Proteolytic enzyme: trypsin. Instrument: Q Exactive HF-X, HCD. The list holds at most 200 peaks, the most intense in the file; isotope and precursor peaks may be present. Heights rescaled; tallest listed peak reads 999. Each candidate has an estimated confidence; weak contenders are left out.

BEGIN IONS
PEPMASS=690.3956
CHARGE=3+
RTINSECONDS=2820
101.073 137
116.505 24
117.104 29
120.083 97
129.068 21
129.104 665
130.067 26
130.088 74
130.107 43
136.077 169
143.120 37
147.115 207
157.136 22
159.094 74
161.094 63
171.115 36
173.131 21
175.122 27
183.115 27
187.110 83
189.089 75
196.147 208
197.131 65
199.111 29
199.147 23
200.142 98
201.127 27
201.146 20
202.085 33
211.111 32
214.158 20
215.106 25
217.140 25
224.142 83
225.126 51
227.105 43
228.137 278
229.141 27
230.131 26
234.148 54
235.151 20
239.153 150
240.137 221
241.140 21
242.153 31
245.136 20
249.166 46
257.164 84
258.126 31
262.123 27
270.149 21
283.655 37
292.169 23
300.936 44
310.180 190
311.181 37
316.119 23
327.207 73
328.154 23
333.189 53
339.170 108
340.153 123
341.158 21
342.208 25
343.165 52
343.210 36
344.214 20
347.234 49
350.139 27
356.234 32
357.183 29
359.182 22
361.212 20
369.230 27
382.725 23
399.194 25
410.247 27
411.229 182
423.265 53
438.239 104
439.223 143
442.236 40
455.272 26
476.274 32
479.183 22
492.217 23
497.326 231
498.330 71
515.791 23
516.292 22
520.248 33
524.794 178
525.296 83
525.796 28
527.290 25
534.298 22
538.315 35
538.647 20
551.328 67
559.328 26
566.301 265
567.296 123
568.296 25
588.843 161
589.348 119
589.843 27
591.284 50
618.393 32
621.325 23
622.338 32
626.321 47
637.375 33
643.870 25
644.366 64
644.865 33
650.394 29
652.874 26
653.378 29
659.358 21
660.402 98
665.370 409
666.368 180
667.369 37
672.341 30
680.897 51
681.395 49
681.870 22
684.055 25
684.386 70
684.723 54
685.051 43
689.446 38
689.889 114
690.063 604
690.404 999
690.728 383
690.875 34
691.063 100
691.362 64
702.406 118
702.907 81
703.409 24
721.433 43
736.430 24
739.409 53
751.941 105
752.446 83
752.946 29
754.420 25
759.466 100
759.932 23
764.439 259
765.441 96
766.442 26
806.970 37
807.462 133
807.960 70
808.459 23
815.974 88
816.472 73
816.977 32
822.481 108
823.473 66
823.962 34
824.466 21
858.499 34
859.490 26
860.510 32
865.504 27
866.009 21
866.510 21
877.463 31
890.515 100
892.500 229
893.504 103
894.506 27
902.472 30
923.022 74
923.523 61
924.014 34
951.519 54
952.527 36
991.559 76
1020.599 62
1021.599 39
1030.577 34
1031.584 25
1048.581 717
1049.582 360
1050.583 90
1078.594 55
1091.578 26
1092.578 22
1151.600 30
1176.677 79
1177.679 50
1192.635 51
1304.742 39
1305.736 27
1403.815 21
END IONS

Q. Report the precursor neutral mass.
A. M = (m/z − 1.00728) × 3 = 2068.165 Da.

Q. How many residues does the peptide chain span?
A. Its length is 18 residues.

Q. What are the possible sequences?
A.
* (-17.03)-QIDVQVVQKPETAVQLYK (prob. 90%)

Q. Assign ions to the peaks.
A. 101.07 imm Q, 129.10 y1-H2O, 130.09 y1-NH3, 130.11 y1-H2O 13C, 136.08 imm Y, 147.12 y1, 197.13 a2, 225.13 b2, 292.17 y2-H2O, 310.18 y2, 311.18 y2 13C, 327.21 VQV internal, 328.15 PET internal, 340.15 b3, 341.16 b3 13C, 343.17 DVQ internal, 356.23 VQK internal, 399.19 PETA internal, 411.23 a4, 423.27 y3, 439.22 b4, 442.24 DVQV internal, 515.79 y9-H2O^2+, 516.29 y9-H2O^2+ 13C, 524.79 y9^2+, 525.30 y9^2+ 13C, 525.80 y9^2+ 13C2, 534.30 y4-NH3, 551.33 y4, 588.84 y10^2+, 589.35 y10^2+ 13C, 626.32 PETAVQ internal, 643.87 y11-H2O^2+, 650.39 y5, 652.87 y11^2+, 653.38 y17^3+, 684.39 prec-H2O^3+, 684.72 prec-H2O^3+ 13C, 702.41 y12^2+, 702.91 y12^2+ 13C, 703.41 y12^2+ 13C2, 721.43 y6, 751.94 y13^2+, 752.45 y13^2+ 13C, 752.95 y13^2+ 13C2, 806.97 y14-H2O^2+, 807.46 y14-NH3^2+, 807.96 y14-NH3^2+ 13C, 808.46 y14-NH3^2+ 13C2, 815.97 y14^2+, 816.47 y14^2+ 13C, 816.98 y14^2+ 13C2, 822.48 y7, 865.50 y15^2+, 866.01 y15^2+ 13C, 866.51 y15^2+ 13C2, 923.02 y16^2+, 923.52 y16^2+ 13C, 951.52 y8, 952.53 y8 13C, 1030.58 y9-H2O, 1031.58 y9-H2O 13C, 1048.58 y9, 1049.58 y9 13C, 1050.58 y9 13C2, 1176.68 y10, 1177.68 y10 13C, 1304.74 y11, 1305.74 y11 13C, 1403.82 y12